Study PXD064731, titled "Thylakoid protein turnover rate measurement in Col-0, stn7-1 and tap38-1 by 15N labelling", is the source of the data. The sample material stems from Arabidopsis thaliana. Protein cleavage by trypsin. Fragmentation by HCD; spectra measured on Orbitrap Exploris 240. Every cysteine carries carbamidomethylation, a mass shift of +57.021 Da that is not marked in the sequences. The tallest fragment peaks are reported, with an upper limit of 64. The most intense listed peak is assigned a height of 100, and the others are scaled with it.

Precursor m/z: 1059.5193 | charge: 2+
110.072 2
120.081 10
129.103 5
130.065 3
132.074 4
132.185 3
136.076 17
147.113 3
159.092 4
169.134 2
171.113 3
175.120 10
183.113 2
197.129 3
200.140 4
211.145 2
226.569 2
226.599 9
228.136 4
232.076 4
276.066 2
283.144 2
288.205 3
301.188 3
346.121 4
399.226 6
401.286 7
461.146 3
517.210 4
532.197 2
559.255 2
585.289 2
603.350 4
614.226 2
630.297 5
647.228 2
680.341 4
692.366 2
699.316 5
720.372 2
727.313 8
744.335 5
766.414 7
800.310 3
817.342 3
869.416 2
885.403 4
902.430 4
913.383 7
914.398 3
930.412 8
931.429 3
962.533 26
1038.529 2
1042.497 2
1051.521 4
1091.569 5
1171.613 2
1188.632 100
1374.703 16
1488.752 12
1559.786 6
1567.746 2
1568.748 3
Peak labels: y1 +R 175.120 | y2 +L 288.205 | y3 +L 401.286 | y5 +SD 603.350 | y6 +Y 766.414 | y8 +PV 962.533 | y9 +E 1091.569 | y10 +P 1188.632 | y11 +W 1374.703 | y12 +N 1488.752 | y13 +A 1559.786 | b2 +LG 171.113 | b4 +LD 399.226 | b5 +C 559.255 | b6 +A 630.297 | b7 +N 744.335 | b8 +W 930.412 | y10-NH3 1171.613 | b7-NH3 727.313 | b8-NH3 913.383 | int(PV-CO) 169.134 | int(PV) 197.129 | int(CA) 232.076 | int(DC) 276.066 | int(CAN) 346.121 | int(DCAN) 461.146 | int(CANW) 532.197 | Imm-Y 136.076 | Imm-W 159.092
Putative IDs:
#1 LGLDCANWPEPVYSDLLR, 0.99
Chemical formula: C95H144N24O29S
Theoretical neutral mass: 2117.0252 Da
Precursor neutral mass: 2117.024 Da
Residues the ladder does not order: L1-G2, L3-D4, P11-V12, S14-D15